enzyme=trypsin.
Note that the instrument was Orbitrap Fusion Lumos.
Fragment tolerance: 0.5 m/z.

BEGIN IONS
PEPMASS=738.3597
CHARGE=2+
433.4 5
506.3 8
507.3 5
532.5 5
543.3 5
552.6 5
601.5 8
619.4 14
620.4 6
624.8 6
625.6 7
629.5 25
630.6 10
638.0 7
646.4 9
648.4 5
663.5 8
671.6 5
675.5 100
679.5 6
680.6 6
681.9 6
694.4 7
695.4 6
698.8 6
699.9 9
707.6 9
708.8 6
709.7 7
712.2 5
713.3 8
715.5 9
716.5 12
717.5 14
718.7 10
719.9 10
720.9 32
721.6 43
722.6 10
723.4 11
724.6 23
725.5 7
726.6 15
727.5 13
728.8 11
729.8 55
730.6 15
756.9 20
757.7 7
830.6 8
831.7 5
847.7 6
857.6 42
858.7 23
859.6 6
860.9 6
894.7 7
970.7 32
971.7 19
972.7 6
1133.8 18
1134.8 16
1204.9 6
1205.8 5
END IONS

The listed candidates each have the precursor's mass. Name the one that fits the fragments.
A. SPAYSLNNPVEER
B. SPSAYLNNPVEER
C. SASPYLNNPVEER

B fits best. b and y ion matches: 10 for A, 12 for B and 10 for C.

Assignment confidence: 99%
Annotation:
433.4	y3
506.3	b5
532.5	y4
601.5	b6-H2O
619.4	b6
620.4	b6 13C
629.5	y5
630.6	y5 13C
646.4	y11++
715.5	b7-H2O
716.5	b7-NH3
729.8	precursor-H2O++
830.6	b8-NH3
831.7	b8-NH3 13C
847.7	b8
857.6	y7
858.7	y7 13C
970.7	y8
971.7	y8 13C
1133.8	y9
1134.8	y9 13C